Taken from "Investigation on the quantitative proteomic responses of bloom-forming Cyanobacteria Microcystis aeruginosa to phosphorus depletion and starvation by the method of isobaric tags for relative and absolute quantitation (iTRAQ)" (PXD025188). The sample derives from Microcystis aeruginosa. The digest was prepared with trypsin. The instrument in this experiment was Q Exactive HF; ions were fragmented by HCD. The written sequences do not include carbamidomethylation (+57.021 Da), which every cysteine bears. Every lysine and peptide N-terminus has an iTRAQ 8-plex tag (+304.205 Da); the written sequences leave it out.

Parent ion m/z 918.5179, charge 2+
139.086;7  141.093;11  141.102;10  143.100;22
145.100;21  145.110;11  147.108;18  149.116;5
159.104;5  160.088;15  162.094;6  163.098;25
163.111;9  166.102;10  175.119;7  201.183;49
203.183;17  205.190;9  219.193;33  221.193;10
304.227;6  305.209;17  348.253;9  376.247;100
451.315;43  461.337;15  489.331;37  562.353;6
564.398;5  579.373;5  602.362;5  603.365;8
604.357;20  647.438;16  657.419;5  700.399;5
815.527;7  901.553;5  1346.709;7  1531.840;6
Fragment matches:
451.315,y1
647.438,y3
815.527,y5
376.247,b1
489.331,b2
604.357,b3
348.253,a1
461.337,a2
305.209,whole tag
Proposed peptides:
- AIDSENSPAPVK 0.99
Molecular formula: C66[13C]14H134N20[15N]2O26
Error: -2.0 ppm
Explained intensity: 42%
Cleavages seen: 6 of 11
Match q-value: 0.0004
Protein's organism: Microcystis aeruginosa